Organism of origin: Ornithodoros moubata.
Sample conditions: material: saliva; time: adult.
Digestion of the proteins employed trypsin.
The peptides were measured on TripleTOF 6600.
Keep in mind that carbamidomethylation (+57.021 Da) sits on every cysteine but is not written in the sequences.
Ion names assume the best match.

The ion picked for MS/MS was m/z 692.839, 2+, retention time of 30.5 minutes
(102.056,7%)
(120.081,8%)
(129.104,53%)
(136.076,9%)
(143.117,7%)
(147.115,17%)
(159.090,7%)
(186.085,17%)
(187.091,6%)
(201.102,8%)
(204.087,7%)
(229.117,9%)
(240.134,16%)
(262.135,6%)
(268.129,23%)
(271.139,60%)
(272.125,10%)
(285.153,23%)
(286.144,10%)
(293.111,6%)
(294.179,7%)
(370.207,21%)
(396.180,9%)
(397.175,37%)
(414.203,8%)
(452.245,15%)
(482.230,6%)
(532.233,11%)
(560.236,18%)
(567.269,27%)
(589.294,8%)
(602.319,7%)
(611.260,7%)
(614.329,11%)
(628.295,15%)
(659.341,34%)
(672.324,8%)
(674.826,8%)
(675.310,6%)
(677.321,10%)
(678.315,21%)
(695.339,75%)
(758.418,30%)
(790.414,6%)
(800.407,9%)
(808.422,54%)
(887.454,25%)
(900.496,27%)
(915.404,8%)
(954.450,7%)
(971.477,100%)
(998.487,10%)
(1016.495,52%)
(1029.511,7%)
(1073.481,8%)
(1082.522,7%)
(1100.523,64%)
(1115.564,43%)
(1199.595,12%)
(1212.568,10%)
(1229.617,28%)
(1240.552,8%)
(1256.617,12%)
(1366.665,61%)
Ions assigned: y1 = 147.12 | y2 = 294.18 | y4 = 452.25 | y5 = 567.27 | y6 = 695.34 | y7 = 808.42 | y8 = 971.48 | y9 = 1100.52 | y10 = 1199.60 | y11 = 1256.62 | b2 = 186.09 | b3 = 285.15 | b4 = 414.20 | y1-H2O = 129.10 | y6-H2O = 677.32 | y6-NH3 = 678.32 | y7-H2O = 790.41 | y8-NH3 = 954.45 | y9-H2O = 1082.52 | b3-NH3 = 268.13 | b4-H2O = 396.18 | b4-NH3 = 397.18 | b5-NH3 = 560.24 | b6-H2O = 672.32 | b7-H2O = 800.41 | b8-H2O = 915.40 | b10-H2O = 1073.48 | internal VE = 229.12 | internal EY = 293.11 | Imm-E = 102.06 | Imm-F = 120.08 | Imm-Y = 136.08
Shortlist:
* QGVEYIQDGTFK, 0.99
Share of listed intensity explained: 55% | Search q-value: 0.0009 | Species: Ornithodoros moubata | Neutral mass: 1383.663 Da